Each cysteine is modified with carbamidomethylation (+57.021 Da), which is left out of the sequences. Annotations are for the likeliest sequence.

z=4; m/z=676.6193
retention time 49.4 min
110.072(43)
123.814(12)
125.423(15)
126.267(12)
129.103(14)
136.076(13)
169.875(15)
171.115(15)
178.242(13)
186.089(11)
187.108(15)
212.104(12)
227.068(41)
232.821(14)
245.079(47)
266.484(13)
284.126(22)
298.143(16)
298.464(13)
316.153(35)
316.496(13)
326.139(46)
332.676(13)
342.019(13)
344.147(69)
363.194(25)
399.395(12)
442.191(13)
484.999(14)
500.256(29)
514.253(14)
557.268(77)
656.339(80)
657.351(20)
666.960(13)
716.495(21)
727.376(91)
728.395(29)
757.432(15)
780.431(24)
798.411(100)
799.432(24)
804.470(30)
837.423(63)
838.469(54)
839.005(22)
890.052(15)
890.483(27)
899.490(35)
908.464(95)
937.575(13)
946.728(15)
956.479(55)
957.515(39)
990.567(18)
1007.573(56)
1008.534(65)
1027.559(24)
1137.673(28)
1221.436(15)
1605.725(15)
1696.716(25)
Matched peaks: 363.19: y3; 557.27: y5; 656.34: y6; 727.38: y7; 798.41: y8; 956.48: y10; 514.25: y11^2; 344.15: b3; 838.47: b15^2; 129.10: y1-H2O; 326.14: b3-H2O; 316.15: a3; 110.07: imm(H)
Potential peptides:
#1 DDIERGRLPLLLVANAGTAAVGHTDK as its M+1 isotope (confidence 0.90)
PTMs: none; Elemental formula: C116H196N36O38; Calculated monoisotopic mass: 2701.4511 Da; Share of listed intensity explained: 38%; Backbone bonds with an ion: 8 of 25

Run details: This sample is of Homo sapiens origin. Digest: trypsin. Fragmented by HCD.